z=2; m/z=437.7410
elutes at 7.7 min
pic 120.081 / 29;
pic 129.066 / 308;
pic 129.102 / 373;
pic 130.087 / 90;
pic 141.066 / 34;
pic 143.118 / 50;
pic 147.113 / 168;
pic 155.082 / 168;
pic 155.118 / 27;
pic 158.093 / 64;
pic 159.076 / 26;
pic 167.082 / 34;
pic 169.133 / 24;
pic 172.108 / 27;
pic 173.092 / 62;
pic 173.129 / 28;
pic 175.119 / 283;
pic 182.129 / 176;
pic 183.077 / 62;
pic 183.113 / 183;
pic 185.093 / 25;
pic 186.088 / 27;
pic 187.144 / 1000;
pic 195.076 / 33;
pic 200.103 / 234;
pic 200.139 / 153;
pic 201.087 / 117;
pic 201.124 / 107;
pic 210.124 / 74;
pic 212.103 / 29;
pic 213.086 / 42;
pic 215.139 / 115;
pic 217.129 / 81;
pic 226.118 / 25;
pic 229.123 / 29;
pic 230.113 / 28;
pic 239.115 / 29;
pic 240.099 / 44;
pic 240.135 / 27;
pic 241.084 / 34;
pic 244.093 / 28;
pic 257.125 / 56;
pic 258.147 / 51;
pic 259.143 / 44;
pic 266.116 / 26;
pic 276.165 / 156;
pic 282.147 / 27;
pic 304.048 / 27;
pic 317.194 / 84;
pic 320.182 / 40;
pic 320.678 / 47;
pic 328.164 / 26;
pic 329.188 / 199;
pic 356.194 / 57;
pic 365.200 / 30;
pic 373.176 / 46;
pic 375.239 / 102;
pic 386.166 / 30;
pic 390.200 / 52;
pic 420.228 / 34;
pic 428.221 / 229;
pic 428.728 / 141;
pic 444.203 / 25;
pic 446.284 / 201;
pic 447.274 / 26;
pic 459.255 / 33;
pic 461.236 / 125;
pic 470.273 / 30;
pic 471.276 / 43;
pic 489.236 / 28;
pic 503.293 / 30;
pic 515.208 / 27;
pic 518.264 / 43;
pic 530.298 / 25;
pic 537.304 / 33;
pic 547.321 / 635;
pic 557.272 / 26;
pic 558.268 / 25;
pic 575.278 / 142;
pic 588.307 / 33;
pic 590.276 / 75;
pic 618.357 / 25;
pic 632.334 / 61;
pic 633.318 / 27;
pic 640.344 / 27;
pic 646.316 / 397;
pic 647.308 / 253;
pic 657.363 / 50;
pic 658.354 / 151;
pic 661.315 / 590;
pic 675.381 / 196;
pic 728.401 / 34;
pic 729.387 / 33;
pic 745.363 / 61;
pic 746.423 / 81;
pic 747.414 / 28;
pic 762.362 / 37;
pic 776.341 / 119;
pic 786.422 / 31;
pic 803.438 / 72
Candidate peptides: {"AGAQTAVTR": 0.99}
PTMs: none | Formula: C35H63N13O13 | Theoretical neutral mass: 873.4668 Da | Error: +0.7 ppm | Explained intensity: 28% | Backbone bonds with an ion: 7 of 8 | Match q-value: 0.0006
Fragment ions: {"b(2)": 129.066, "y(1)-17": 158.093, "a(3)": 172.108, "y(1)": 175.119, "b(3)": 200.103, "int GAQ": 257.125, "y(2)-17": 259.143, "y(2)": 276.165, "b(4)": 328.164, "y(6)-18^2": 329.188, "y(7)-17^2": 365.200, "y(3)": 375.239, "y(5)-17": 530.298, "y(5)": 547.321, "y(6)-18": 657.363, "y(6)-17": 658.354, "y(6)": 675.381, "y(7)-18": 728.401, "y(7)-17": 729.387, "y(7)": 746.423, "y(8)": 803.438}

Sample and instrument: The sample: strain: H9c2. The proteins were cleaved with trypsin. The peptide ions were fragmented by HCD.